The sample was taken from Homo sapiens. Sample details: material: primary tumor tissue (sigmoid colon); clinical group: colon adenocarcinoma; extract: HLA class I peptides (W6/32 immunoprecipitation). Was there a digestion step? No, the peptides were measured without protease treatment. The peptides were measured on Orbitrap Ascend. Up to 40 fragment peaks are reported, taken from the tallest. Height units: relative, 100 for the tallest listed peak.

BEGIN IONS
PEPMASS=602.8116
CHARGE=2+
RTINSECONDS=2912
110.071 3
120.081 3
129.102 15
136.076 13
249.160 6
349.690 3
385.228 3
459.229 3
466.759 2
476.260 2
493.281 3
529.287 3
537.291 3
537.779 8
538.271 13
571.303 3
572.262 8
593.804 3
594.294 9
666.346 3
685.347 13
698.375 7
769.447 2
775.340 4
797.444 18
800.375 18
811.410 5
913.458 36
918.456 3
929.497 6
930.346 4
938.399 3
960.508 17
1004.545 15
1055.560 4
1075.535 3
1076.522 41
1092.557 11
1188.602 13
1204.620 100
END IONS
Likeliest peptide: KYLDIHERM
Reliability: 99%
Mods: none | Chemical formula: C53H85N15O15S | Theoretical neutral mass: 1203.6070 Da | Precursor error: +1.3 ppm | Share of listed intensity explained: 57% | Bond coverage: 6 of 8 | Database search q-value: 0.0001 | Protein match: Mitochondrial import inner membrane translocase subunit Tim10 (TIMM10, P62072) | Protein positions: 57-65 | Taxon: Homo sapiens | Neutral mass: 1203.609 Da | Order not shown by the fragments: H6-R8
Annotated peaks: 110.071 is imm H, 136.076 is imm Y, 572.262 is y4, 593.804 is precursor-H2O(2+), 594.294 is precursor-NH3(2+), 685.347 is y5, 800.375 is y6, 913.458 is y7, 1055.560 is b8, 1076.522 is y8, 1204.620 is precursor
Apparently also in the isolation window: IYQRHVYNL, charge 2, m/z 603.33; its peaks: 698.375 is b5, 797.444 is b6, 929.497 is y7, 960.508 is b7, 1092.557 is y8